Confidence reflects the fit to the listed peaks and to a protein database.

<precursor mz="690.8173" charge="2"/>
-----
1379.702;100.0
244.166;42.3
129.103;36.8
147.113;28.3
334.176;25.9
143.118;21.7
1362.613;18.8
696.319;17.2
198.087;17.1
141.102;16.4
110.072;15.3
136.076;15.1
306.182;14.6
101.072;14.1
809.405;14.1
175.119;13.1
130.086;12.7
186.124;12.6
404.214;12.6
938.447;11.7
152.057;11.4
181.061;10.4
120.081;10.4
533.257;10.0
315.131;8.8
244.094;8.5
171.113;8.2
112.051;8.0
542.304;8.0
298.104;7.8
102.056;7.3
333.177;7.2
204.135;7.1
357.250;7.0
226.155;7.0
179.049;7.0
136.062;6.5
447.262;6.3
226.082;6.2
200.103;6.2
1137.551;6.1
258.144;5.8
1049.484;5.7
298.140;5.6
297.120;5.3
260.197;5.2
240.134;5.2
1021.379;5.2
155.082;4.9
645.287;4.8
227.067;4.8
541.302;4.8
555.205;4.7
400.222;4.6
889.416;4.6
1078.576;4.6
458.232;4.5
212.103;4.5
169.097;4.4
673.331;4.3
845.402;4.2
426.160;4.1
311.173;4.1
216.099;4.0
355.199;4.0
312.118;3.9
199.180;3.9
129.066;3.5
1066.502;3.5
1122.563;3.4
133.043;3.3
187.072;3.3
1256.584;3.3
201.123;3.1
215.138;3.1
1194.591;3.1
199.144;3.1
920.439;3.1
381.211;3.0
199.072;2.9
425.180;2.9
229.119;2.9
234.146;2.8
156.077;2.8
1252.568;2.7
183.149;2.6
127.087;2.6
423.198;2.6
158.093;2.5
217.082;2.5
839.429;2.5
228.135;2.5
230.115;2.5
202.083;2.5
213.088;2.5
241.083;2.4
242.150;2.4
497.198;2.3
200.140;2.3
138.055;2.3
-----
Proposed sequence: QDAQELYEAGEK (very strong, 99%)
PTMs: none; Molecular formula: C58H89N15O24; Calculated monoisotopic mass: 1379.6205 Da; Matched intensity: 32%; Bond coverage: 10 of 11; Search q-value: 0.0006; Organism: Mus musculus; Order taken from the database: G10-E11
Ion assignments:
a1: 101.072
E immonium: 102.056
y1-H2O: 129.103
y1-NH3: 130.086
Y immonium: 136.076
y1: 147.113
a2: 216.099
b2-H2O: 226.082
b2-NH3: 227.067
b2: 244.094
y2-H2O: 258.144
b3-H2O: 297.120
b3-NH3: 298.104
b3: 315.131
y3: 333.177
y4: 404.214
b4-H2O: 425.180
b4-NH3: 426.160
y5: 533.257
b5-NH3: 555.205
y6: 696.319
y7: 809.405
y8-H2O: 920.439
y8: 938.447
y9-NH3: 1049.484
y9: 1066.502
y10: 1137.551
y11: 1252.568

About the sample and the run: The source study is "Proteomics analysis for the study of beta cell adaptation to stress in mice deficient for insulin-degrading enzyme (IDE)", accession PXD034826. The sample under study is from Mus musculus. Experimental condition: strain: NOD; material: pancreatic islets. Peptides were produced with trypsin as the protease. Spectra from timsTOF. Note that fragments of known charge are reported as if singly charged.